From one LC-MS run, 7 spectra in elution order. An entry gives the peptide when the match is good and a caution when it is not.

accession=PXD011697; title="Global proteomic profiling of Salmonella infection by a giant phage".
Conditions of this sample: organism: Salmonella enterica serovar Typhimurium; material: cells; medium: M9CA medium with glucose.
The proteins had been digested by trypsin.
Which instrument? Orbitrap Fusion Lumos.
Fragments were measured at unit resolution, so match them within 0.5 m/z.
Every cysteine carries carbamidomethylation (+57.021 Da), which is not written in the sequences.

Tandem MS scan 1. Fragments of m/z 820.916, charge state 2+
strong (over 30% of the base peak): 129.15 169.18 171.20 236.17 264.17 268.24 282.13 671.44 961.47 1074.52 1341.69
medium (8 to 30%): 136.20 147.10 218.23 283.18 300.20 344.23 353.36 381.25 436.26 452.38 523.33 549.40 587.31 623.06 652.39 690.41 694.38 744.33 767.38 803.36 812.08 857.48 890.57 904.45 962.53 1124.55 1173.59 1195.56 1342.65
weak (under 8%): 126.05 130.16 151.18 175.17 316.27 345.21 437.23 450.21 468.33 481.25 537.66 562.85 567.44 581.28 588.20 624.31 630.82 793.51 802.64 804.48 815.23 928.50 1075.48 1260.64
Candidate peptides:
* [Acetyl]-EKPAVLGHDEAAYAK - 0.85
* something else - 0.15
Bond coverage: 13 of 14; Order not shown by the fragments: E1-K2
Fragment matches:
y1-H2O: 129.15
immonium Y: 136.20
y1: 147.10
y2: 218.23
b2-H2O: 282.13
b2: 300.20
y3: 381.25
b4-H2O: 450.21
y4: 452.38
b4: 468.33
y9 2+: 481.25
y5: 523.33
b5-H2O: 549.40
b5: 567.44
y11 2+: 587.31
y12 2+: 623.06
b12 2+: 630.82
y6: 652.39
y13 2+: 671.44
y7: 767.38
precursor-H2O 2+: 812.08
b8-NH3: 857.48
y8: 904.45
y9: 961.47
y9 M+1: 962.53
y10: 1074.52
y10 M+1: 1075.48
y11: 1173.59
b12: 1260.64
y13: 1341.69
y13 M+1: 1342.65

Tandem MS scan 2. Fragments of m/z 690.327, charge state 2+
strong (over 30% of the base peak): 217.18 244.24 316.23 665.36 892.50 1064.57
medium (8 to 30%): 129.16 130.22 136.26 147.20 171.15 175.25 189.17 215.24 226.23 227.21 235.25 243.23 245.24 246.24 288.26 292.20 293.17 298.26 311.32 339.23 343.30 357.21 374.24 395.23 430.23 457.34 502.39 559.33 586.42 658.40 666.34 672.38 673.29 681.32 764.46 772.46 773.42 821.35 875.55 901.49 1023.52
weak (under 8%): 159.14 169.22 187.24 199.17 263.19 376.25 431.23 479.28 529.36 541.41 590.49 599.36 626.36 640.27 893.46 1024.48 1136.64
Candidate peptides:
* TDVYQ[Deamidated]WENVPK - 0.95
Bond coverage: 9 of 10; Order not shown by the fragments: T1-D2
Fragment matches:
y1-H2O: 129.16
immonium Y: 136.26
y1: 147.20
immonium W: 159.14
a2: 189.17
b2-H2O: 199.17
b2: 217.18
y2-H2O: 226.23
y2: 244.24
a3: 288.26
b3-H2O: 298.26
b3: 316.23
y3: 343.30
y4: 457.34
b4: 479.28
y5: 586.42
precursor-H2O 2+: 681.32
y6: 772.46
y7: 901.49
y8: 1064.57
b9: 1136.64

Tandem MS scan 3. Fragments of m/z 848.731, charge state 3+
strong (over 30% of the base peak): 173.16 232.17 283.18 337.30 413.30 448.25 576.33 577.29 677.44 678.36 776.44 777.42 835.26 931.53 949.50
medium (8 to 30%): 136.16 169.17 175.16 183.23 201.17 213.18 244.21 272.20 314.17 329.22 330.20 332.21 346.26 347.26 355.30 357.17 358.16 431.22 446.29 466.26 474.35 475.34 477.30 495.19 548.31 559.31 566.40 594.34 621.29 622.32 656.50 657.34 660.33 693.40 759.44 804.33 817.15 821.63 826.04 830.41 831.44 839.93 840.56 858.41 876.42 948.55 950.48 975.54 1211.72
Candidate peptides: no reliable match

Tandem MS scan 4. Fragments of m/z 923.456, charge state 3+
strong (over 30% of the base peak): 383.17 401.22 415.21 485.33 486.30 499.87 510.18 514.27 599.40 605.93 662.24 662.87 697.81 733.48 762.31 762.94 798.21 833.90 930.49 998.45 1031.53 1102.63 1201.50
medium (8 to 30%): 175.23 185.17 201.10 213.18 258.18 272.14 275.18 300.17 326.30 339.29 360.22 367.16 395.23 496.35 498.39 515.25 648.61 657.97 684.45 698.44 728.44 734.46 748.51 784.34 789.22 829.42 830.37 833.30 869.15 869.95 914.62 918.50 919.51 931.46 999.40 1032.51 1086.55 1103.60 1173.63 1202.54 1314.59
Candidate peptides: unidentified

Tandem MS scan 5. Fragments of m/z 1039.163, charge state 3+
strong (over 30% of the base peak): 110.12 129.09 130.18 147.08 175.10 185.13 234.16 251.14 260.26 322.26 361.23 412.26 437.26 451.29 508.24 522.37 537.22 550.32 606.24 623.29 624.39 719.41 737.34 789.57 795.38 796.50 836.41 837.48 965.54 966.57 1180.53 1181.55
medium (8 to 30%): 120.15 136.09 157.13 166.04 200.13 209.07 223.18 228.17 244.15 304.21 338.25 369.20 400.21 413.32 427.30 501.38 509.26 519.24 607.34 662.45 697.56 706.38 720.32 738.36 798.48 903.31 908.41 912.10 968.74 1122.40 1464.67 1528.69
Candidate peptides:
* FDHHSIVGDNW[Oxidation]SPSLNLSQGLGDDFTLK - 0.85
* something else - 0.15
Bond coverage: 19 of 27; Order not shown by the fragments: F1-H3, G8-N10, W11-S12, P13-S14, L15-N16, S18-Q19
Fragment matches:
immonium H: 110.12
immonium F: 120.15
y1-H2O: 129.09
y1: 147.08
y2: 260.26
y3: 361.23
b6 2+: 369.20
b3: 400.21
y4: 508.24
b4-H2O: 519.24
b4: 537.22
b5-H2O: 606.24
y5: 623.29
b5: 624.39
b12 2+: 706.38
b6: 737.34
y6: 738.36
b14-H2O 2+: 789.57
y7: 795.38
b14 2+: 798.48
b7: 836.41
y8: 908.41
b16 2+: 912.10
y9: 965.54
b17 2+: 968.74
b10: 1122.40
y11: 1180.53
y11 M+1: 1181.55

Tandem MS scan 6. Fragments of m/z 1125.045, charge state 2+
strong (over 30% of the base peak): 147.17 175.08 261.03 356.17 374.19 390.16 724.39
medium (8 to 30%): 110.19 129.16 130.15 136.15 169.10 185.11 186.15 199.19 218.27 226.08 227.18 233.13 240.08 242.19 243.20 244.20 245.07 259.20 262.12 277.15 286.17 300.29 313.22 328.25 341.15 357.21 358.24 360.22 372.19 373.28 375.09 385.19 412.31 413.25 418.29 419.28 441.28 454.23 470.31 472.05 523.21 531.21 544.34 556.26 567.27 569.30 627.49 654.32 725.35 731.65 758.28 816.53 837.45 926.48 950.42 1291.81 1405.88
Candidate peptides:
* EMLIADGIDPNELLNSM[Oxidation]SAAK picked at isotope +1 - 0.90
Bond coverage: 9 of 20; Order not shown by the fragments: E1-M2, I4-I8, D9-E12, N15-S16, M17-A19
Fragment matches:
y1-H2O: 129.16
y1: 147.17
y2: 218.27
a2: 233.13
b2-H2O: 243.20
b2: 261.03
b3-H2O: 356.17
b3: 374.19
b3 M+1: 375.09
y5: 523.21
y7: 724.39
y7 M+1: 725.35
y8: 837.45
y9: 950.42
y13: 1405.88

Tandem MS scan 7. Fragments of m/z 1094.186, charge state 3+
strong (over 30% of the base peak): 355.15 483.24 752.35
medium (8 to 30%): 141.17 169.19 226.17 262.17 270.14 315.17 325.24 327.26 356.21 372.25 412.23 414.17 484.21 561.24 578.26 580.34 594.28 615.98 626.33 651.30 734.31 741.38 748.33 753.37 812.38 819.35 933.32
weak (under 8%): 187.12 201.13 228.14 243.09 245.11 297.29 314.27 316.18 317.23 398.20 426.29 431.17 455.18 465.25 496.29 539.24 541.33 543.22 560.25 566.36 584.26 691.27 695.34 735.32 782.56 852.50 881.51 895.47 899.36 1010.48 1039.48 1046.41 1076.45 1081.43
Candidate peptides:
* [Delta:H(2)C(2)]-AAGEQPATPQVTAEDASASLAELLNAGLGGSDNE - 0.40
* something else - 0.60
Fragment matches:
a2: 141.17
b2: 169.19
b3: 226.17
y2-NH3: 245.11
y2: 262.17
b4: 355.15
b4 M+1: 356.21
b5-H2O: 465.25
b5: 483.24
b5 M+1: 484.21
y6-H2O: 560.25
y6-NH3: 561.24
y6: 578.26
b6: 580.34
b7: 651.30
y7: 691.27
b8-H2O: 734.31
y8: 748.33
b8: 752.35
b8 M+1: 753.37
y9: 819.35
b18-H2O 2+: 852.50
y10: 933.32
y11: 1046.41
b11: 1076.45